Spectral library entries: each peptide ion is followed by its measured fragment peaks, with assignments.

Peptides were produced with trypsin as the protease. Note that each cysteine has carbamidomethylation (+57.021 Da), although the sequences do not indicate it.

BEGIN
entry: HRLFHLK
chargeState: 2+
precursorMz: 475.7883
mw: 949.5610
- 332.195|999
- 346.193|714 b(5)++
- 86.096|611 L/I immonium
- 691.379|546 b(5)
- 147.113|495 y(1)
- 129.102|466 y(1)-H2O
- 84.081|459 K-NH3 immonium
- 110.071|429 H immonium
- 260.197|325 y(2)
- 130.086|221 y(1)-NH3
- 239.094|220
- 663.384|188 a(5)
- 804.465|155 b(6)
- 295.103|147
- 554.317|142 b(4)
- 402.736|142 b(6)++
- 388.737|138
- 776.472|133 a(6)
- 167.055|120
- 299.062|119
- 467.276|114 parent-NH3++
- 225.043|107
- 294.167|103 b(2)
- 369.120|98
- 411.740|96
- 277.140|79 b(2)-NH3
- 251.150|77 internal HL
- 526.322|73 a(4)
- 175.119|68
- 822.474|67
- 89.060|66
- 133.086|60
- 242.186|58 y(2)-H2O
- 805.457|39
- 324.197|39
- 72.081|39
- 777.463|36
- 466.782|35 parent-H2O++
- 70.065|30
- 928.562|29
- 647.388|29
- 84.044|29
- 407.253|28 b(3)
- 92.399|27
- 313.116|26
- 143.118|26
- 397.252|25 y(3)
- 657.410|24 y(5)
- 249.016|24
- 323.681|23
- 398.217|23 internal LFH
- 101.108|22 K immonium
- 91.058|22
- 833.055|21
- 120.081|21 F immonium
- 149.045|21
- 379.251|21 a(3)
- 657.512|20
- 74.060|20
- 200.137|20
- 223.155|20 internal HL-CO
- 177.113|19
- 252.147|18
- 355.072|18
END
Match confidence: good, 95%

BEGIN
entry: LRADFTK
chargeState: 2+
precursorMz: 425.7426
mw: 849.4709
- 86.096|999 L/I immonium
- 129.102|698 y(1)-H2O
- 147.113|694 y(1)
- 84.081|592 K-NH3 immonium
- 130.086|521 y(1)-NH3
- 456.255|438 b(4)
- 74.060|253 T immonium
- 72.081|244
- 185.165|240
- 603.324|224 b(5)
- 415.707|214
- 258.144|195
- 407.195|186
- 120.081|178 F immonium
- 102.055|172
- 640.293|168
- 155.081|147
- 182.092|134
- 536.238|133
- 248.160|116 y(2)
- 518.228|113
- 704.374|101 b(6)
- 84.044|100
- 676.377|97 a(6)
- 276.154|91
- 660.343|88
- 288.168|82
- 253.166|81 b(2)-NH3
- 395.228|78 y(3)
- 154.097|76
- 243.133|76
- 649.321|70
- 172.108|63
- 261.090|61
- 101.071|61
- 686.359|59 b(6)-H2O
- 104.053|55
- 183.077|55
- 101.060|54
- 722.381|51
- 555.258|50
- 240.135|49
- 295.176|48
- 331.125|45
- 296.161|44
- 575.328|39 a(5)
- 213.160|39
- 70.065|38
- 458.257|38
- 329.687|38
- 684.299|37
- 310.175|37
- 416.703|36
- 416.740|36 parent-H2O++
- 101.107|36 K immonium
- 260.196|35
- 215.139|34
- 157.133|33
- 384.271|32
- 230.151|32 y(2)-H2O
- 110.071|31
- 213.123|30
- 268.165|30
- 581.293|19 y(5)
END
Match confidence: good, 90%

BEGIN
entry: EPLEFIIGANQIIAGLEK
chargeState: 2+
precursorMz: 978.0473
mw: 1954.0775
- 1113.626|999 y(11)
- 1226.711|767 y(12)
- 451.219|665 b(4)-H2O
- 598.285|517 b(5)-H2O
- 243.134|421 internal LE
- 517.298|348 y(5)
- 1339.794|314 y(13)
- 630.383|250 y(6)
- 446.262|235 y(4)
- 1486.862|226 y(14)
- 390.202|211 internal LEF
- 294.181|207
- 729.382|207 b(6)
- 616.297|195 b(5)
- 340.187|173 b(3)
- 423.224|164
- 1056.610|164 y(10)
- 985.569|160 y(9)
- 711.370|155 b(6)-H2O
- 469.227|129 b(4)
- 487.256|121 internal PLEF
- 322.176|103 b(3)-H2O
- 701.387|96 a(6)
- 570.292|91
- 743.465|86 y(7)
- 600.345|80
- 1616.907|77 y(15) isotope
- 276.154|76 y(2)
- 597.333|75
- 588.305|72 a(5)
- 1615.904|72 y(15)
- 842.468|71 b(7)
- 484.252|68
- 211.144|67 internal PL
- 580.286|64
- 209.092|59 b(2)-H2O
- 277.119|56 internal EF
- 838.476|54
- 1096.609|53 y(11)-NH3
- 467.227|51
- 693.387|50
- 710.423|50
- 871.528|50 y(8)
- 552.281|49
- 199.108|49 a(2)
- 183.149|48 internal PL-CO
- 258.146|47 y(2)-H2O
- 684.368|43
- 371.162|42
- 243.109|42 internal NQ
- 713.433|41
- 356.192|40 internal NQI
- 824.466|38
- 389.240|37 y(3)
- 970.531|36 b(9)
- 1209.684|36 y(12)-NH3
- 668.374|35
- 821.456|33
- 227.103|32 b(2)
- 459.260|32
- 781.458|32
- 683.377|32
- 242.150|32 internal QI
- 1212.631|32 b(11)
END
Match confidence: firm, 99%

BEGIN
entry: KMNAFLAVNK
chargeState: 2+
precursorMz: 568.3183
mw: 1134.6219
- 84.081|999 K-NH3 immonium
- 129.102|841 y(1)-H2O
- 86.096|325 L/I immonium
- 143.118|272
- 261.156|233 y(2)
- 147.113|161 y(1)
- 876.490|136 y(8)
- 130.086|130 y(1)-NH3
- 226.118|109
- 431.259|92 y(4)
- 120.081|77 F immonium
- 244.129|71 y(2)-NH3
- 101.107|69 a(1)
- 87.055|67 N immonium
- 776.407|64 b(7)
- 360.224|60 y(3)
- 691.413|56 y(6)
- 201.123|55
- 1007.526|54 y(9)
- 875.477|48 b(8)
- 209.092|47
- 864.469|47
- 517.276|47
- 333.155|45 internal NAF
- 762.446|44 y(7)
- 167.118|29
- 104.053|27 M immonium
- 705.372|25 b(6)
- 215.121|24
- 98.097|24
- 102.055|24
- 243.144|22 y(2)-H2O
- 544.344|22 y(5)
- 84.044|22
- 275.208|21
- 759.383|20 b(7)-NH3
- 592.287|20 b(5)
- 428.194|20 b(4)-NH3
- 246.090|19
- 260.142|18 b(2)
- 965.528|18
- 859.459|18 y(8)-NH3
- 214.117|17
- 332.195|17 internal AFL
- 575.261|17 b(5)-NH3
- 731.386|17
- 845.194|16
- 622.350|16
- 317.127|15 internal MNA
- 904.514|15
- 616.352|15
- 243.116|15 b(2)-NH3
- 787.445|14
- 244.505|14
- 688.346|14 b(6)-NH3
- 446.235|14 internal NAFL
- 517.961|13
- 87.044|13
- 991.491|13
- 364.616|13
- 954.900|13
- 357.160|13 b(3)-NH3
- 137.081|13
- 181.097|13
END
Match confidence: firm, 99%

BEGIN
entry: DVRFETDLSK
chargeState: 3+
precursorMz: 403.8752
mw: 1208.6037
- 86.096|999 L/I immonium
- 187.108|719 a(2)
- 143.118|619
- 234.145|575 y(2)
- 147.113|541 y(1)
- 129.102|513 y(1)-H2O
- 84.081|506 K-NH3 immonium
- 120.081|453 F immonium
- 130.086|346 y(1)-NH3
- 141.066|310
- 88.039|281 a(1)
- 620.378|253
- 159.076|237
- 187.071|217
- 347.228|216 y(3)
- 102.055|213 E immonium
- 634.366|207
- 462.256|198 y(4)
- 84.044|195 E-H2O immonium
- 450.270|195
- 351.203|188
- 371.202|176 b(3)
- 311.172|159
- 171.113|151
- 735.394|128
- 647.313|128 b(5)
- 262.139|128
- 563.307|120 y(5)
- 216.135|113 y(2)-H2O
- 127.086|108
- 201.123|106 internal LS
- 142.086|106
- 286.140|97
- 649.295|96
- 361.209|91
- 215.103|90 b(2)
- 294.179|89
- 187.144|54
- 169.097|53
- 633.363|50
- 518.274|49 b(4)
- 736.410|47
- 433.219|43 internal RFE
- 173.129|42 internal LS-CO
- 115.086|42
- 762.376|40
- 217.082|40 internal TD
- 417.214|38
- 319.113|36
- 490.275|34 a(4)
- 451.267|34
- 299.064|30
- 249.123|30
- 651.286|29
- 445.230|29 y(4)-NH3
- 244.092|28
- 110.071|28
- 239.152|28
- 225.043|26
- 460.273|25
- 791.503|25
- 91.679|25
- 112.087|25 R-NH3 immonium
- 259.153|25
END
Match confidence: firm, 99%